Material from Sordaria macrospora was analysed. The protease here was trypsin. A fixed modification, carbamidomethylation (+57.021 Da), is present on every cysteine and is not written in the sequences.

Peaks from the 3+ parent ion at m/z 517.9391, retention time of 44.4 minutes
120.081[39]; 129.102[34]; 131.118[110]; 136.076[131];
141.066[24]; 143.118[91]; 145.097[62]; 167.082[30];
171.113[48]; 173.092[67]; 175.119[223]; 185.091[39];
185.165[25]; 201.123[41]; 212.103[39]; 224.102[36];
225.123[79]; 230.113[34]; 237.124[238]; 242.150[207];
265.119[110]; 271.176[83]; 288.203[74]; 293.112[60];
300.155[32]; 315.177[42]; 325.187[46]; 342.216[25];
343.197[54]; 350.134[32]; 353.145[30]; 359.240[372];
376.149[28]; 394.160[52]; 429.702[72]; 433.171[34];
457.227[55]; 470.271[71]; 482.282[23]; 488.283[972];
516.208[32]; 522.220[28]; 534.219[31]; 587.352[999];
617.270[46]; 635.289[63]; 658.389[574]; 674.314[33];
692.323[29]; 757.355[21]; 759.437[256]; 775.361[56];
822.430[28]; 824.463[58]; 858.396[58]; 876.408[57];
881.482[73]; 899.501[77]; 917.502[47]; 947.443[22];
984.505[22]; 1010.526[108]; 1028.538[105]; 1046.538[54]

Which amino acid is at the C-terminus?
Arginine, symbol R.

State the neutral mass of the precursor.
That works out to 1550.795 Da: (m/z − 1.00728) × 3.

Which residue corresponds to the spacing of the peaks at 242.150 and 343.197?
The observed gap, 101.047, agrees with the residue mass of threonine (T), 101.048.

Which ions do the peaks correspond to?
136.076 = Y immonium | 143.118 = internal AV-CO | 145.097 = internal TA-CO | 171.113 = internal AV | 173.092 = internal TA | 175.119 = y(1)+ | 212.103 = internal QT-H2O | 225.123 = b(2)-NH3+ | 230.113 = internal QT | 237.124 = internal TY-CO | 242.150 = b(2)+ | 265.119 = internal TY | 271.176 = y(2)-NH3+ | 288.203 = y(2)+ | 293.112 = internal YE | 300.155 = internal AVE | 325.187 = b(3)-H2O+ | 342.216 = y(3)-NH3+ | 343.197 = b(3)+ | 350.134 = internal YEG | 359.240 = y(3)+ | 376.149 = internal TYE-H2O | 394.160 = internal TYE | 470.271 = y(4)-H2O+ | 488.283 = y(4)+ | 522.220 = internal QTYE | 587.352 = y(5)+ | 658.389 = y(6)+ | 674.314 = b(6)-H2O+ | 692.323 = b(6)+ | 759.437 = y(7)+ | 775.361 = b(7)-H2O+ | 876.408 = b(8)-H2O+ | 899.501 = y(9)-H2O+ | 917.502 = y(9)+ | 947.443 = b(9)-H2O+ | 1028.538 = y(10)-H2O+ | 1046.538 = y(10)+

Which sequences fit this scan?
IQTYEGTTAVEALR
Conf.: very high, 99%

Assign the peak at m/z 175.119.
Assignment for m/z 175.119: y(1)+, i.e. the last residue (R), charge 1+.

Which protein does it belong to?
DNA-directed RNA polymerases I and III subunit RPAC2 (SMACR_08854, A0A8S8ZVK2), residues 111 to 124.

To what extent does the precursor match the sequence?
The theoretical m/z is 517.9386, which gives an error of +0.9 ppm.

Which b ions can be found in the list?
b2, b3 and b6.